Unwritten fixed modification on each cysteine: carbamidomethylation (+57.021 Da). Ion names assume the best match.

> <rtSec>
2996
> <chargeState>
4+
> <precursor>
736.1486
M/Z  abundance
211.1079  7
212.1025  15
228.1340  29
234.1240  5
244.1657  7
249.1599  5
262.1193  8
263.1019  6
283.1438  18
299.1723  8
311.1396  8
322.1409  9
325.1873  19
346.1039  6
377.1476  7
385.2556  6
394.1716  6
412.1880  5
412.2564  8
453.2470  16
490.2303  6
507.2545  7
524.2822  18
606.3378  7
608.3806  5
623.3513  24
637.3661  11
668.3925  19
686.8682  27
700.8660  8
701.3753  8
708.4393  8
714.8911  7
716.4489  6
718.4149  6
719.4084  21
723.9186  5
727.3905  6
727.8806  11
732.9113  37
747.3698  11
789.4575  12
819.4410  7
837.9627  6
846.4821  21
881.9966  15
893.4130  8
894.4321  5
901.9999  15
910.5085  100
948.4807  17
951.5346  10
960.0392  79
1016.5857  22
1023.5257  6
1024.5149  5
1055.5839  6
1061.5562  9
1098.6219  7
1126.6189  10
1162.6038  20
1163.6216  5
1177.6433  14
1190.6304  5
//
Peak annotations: 211.1079 -> b2-NH3; 228.1340 -> b2; 234.1240 -> internal NF-CO; 262.1193 -> internal NF; 263.1019 -> internal FD; 299.1723 -> internal ANI; 322.1409 -> internal TGY; 377.1476 -> internal NFD; 490.2303 -> b4; 668.3925 -> y11^2+; 716.4489 -> y6; 723.9186 -> y12-H2O^2+; 732.9113 -> y12^2+; 747.3698 -> b7; 789.4575 -> y13^2+; 837.9627 -> y14-NH3^2+; 846.4821 -> y14^2+; 881.9966 -> y15^2+; 893.4130 -> b8-NH3; 901.9999 -> y16-NH3^2+; 910.5085 -> y16^2+; 951.5346 -> y17-NH3^2+; 960.0392 -> y17^2+; 1016.5857 -> y18^2+; 1023.5257 -> b9; 1126.6189 -> y20^2+
What it could be:
1. INFDVTGYIVGANIETYLLEKSRAVR (confidence 0.99)
Mods: none; Calculated monoisotopic mass: 2940.5709 Da; Share of listed intensity explained: 54%; Bond coverage: 13 of 25; Taxon: Homo sapiens; Precursor neutral mass: 2940.565 Da

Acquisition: The analysed material came from Homo sapiens. Conditions of this sample: strain: HEK293T; material: cells; genotype: overexpression of GFP-USF2; treatment: GFP-Trap pull-down (bait GFP-USF2); extract: GFP-Trap eluate. The protease here was trypsin. Acquired on Orbitrap Exploris 240 with HCD.